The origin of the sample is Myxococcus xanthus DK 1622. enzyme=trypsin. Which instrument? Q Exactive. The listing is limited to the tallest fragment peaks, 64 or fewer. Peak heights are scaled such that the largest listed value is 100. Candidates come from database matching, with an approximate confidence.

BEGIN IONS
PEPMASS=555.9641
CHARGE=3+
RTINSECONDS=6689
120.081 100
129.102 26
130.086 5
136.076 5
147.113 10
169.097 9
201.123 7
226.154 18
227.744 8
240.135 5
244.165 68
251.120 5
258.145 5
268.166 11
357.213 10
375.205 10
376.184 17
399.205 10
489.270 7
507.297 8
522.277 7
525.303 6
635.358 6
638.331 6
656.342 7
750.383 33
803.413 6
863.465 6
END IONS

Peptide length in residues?
14 residues long.

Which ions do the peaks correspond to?
ion	m/z
y1 +K	147.11
y2 +P	244.17
y3 +M	375.21
y4 +F	522.28
y5 +L	635.36
y6 +D	750.38
y7 +L	863.47
b2 +EK	258.15
b5 +PAV	525.30
b6 +M	656.34
b7 +F	803.41
y1-H2O	129.10
y1-NH3	130.09
y2-H2O	226.15
b2-H2O	240.14
b3-H2O^2	169.10
b5-H2O	507.30
b6-H2O	638.33
int. PAV	268.17
int. FLD	376.18
int. PAVM	399.21
int. FLDL	489.27
immonium F	120.08

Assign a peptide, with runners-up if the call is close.
EKPAVMFLDLFMPK (confidence 99%)

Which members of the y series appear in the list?
y1, y2, y3, y4, y5, y6 and y7.

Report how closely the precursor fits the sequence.
m/z calculated: 555.9629. Resulting error: +2.1 ppm.

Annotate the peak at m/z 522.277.
m/z 522.277 is due to y4, that is, the last 4 residues (FMPK), charge 1+.

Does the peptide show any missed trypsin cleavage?
No.